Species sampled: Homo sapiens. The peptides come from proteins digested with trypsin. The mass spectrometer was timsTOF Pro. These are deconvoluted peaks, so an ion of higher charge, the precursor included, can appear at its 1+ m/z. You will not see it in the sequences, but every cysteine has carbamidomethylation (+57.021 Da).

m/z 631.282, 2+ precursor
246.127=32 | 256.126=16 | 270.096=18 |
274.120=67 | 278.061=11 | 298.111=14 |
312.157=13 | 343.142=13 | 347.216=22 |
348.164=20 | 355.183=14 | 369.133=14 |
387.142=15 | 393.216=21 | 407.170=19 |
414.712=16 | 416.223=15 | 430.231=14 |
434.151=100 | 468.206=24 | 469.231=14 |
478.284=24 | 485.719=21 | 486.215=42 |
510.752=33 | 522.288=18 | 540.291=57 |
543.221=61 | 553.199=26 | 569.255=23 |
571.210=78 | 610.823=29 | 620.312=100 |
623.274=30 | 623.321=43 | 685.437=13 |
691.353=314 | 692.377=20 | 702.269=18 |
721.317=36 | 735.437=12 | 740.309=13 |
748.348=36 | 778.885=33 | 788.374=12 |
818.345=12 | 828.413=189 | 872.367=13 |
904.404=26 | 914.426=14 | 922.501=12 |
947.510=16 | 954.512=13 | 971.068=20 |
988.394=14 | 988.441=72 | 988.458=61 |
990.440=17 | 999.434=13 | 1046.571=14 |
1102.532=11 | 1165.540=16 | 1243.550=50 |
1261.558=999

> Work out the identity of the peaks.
[(246.13, "a2"), (274.12, "b2"), (369.13, "int(CHA)"), (414.71, "y8++"), (416.22, "y4"), (434.15, "b3"), (485.72, "y9-H2O++"), (486.22, "y9-NH3++"), (553.20, "b4-H2O"), (571.21, "b4"), (620.31, "y6"), (691.35, "y7"), (828.41, "y8"), (988.44, "y9"), (1261.56, "prec")]

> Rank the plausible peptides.
  CLCHAGFSGPR (prob. 99%)

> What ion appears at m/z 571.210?
That's b4 at m/z 571.210, in other words the first 4 residues (CLCH), charge 1+.

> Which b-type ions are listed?
b2, b3 and b4.